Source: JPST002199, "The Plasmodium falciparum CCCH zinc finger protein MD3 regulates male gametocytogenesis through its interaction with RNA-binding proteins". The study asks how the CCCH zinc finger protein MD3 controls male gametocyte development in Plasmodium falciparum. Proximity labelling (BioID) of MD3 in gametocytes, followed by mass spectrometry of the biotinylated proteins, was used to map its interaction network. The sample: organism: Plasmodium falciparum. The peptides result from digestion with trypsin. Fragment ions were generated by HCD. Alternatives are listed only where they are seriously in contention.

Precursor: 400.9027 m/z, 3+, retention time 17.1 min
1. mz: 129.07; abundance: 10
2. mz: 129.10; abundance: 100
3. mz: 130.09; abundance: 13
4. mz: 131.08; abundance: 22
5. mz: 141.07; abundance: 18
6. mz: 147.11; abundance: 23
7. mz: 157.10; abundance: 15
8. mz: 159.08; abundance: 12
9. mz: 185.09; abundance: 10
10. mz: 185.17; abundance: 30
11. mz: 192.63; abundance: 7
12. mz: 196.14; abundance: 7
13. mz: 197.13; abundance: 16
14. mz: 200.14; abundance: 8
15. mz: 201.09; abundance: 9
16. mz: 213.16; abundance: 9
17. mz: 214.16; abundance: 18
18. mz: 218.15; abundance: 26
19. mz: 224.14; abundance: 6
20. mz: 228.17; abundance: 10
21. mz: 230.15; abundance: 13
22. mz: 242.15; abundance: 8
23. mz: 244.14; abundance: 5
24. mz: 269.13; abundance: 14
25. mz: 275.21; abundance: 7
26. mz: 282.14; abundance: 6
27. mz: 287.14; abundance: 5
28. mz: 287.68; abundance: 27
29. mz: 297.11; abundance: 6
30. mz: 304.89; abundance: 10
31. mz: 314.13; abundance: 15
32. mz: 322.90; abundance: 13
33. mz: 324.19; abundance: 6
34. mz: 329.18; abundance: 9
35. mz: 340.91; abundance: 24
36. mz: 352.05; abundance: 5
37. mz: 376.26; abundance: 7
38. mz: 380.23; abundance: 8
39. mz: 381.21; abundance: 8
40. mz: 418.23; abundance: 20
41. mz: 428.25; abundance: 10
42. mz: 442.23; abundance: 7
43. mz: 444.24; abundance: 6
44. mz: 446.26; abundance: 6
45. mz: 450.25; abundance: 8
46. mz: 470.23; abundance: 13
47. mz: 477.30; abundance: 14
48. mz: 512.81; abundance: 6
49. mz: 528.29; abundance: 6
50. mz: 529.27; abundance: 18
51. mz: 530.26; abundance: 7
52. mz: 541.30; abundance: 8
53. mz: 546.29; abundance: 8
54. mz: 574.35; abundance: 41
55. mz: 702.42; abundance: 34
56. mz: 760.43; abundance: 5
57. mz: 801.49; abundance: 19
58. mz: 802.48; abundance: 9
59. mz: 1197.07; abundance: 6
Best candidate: GTQIVGAPTTKK [99%]
Chemical formula: C52H93N15O17; Theoretical neutral mass: 1199.6874 Da; Precursor mass error: -0.9 ppm; Intensity explained: 47%; Bond coverage: 9 of 11; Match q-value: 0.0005; Precursor neutral mass: 1199.686 Da; Order taken from the database: G1-T2, G6-A7
Ion assignments: y1-H2O 129.10, y5 574.35, y7 702.42, y5(2+) 287.68, y1 147.11, a2 131.08, y8 801.49, b2-H2O 141.07, y4 477.30, b3-H2O 269.13, y1-NH3 130.09, y4-H2O(2+) 230.15, b2 159.08, internal PTTK 428.25, y3 376.26, y2 275.21, y10-H2O(2+) 512.81, b3 287.14